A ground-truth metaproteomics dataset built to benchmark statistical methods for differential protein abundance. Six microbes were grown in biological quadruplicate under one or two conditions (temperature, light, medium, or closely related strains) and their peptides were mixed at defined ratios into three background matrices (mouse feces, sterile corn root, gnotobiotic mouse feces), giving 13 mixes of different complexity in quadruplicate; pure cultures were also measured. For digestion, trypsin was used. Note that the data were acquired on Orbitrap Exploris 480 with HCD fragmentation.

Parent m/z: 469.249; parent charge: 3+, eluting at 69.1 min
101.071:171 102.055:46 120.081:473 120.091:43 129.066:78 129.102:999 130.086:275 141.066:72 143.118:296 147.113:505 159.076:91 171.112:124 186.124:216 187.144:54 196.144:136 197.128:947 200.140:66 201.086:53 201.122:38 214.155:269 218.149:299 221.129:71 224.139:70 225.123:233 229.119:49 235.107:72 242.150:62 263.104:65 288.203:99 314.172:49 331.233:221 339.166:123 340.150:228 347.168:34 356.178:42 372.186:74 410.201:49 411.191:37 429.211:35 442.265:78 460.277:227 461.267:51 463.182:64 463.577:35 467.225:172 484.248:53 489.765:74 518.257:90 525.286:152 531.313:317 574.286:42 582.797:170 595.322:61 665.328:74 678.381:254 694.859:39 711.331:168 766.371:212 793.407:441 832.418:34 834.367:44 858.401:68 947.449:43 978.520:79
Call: QLDAGKDFAELAK (near certain)
Formula: C62H100N16O21
Monoisotopic mass: 1404.7249 Da
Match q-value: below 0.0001
Marked peaks: a1 (101.071) | imm E (102.055) | imm F (120.081) | int(AG) (129.066) | y1-H2O (129.102) | y1-NH3 (130.086) | y1 (147.113) | int(GK) (186.124) | y2-H2O (200.140) | int(AE) (201.086) | y2-NH3 (201.122) | a2 (214.155) | y2 (218.149) | b2-H2O (224.139) | b2-NH3 (225.123) | int(LD) (229.119) | int(DF-CO) (235.107) | b2 (242.150) | int(DF) (263.104) | int(AEL) (314.172) | y3 (331.233) | b3-H2O (339.166) | b3-NH3 (340.150) | int(DAGK) (372.186) | b4-H2O (410.201) | b4-NH3 (411.191) | b8-H2O++ (429.211) | y4-H2O (442.265) | y4 (460.277) | int(DFAE) (463.182) | precursor-NH3+++ (463.577) | b5-H2O (467.225) | y9++ (489.765) | y10++ (525.286) | y5 (531.313) | y11-NH3++ (574.286) | y11++ (582.797) | b6-H2O (595.322) | y6 (678.381) | b7-NH3 (711.331) | y7 (793.407) | b8-NH3 (858.401) | y9 (978.520)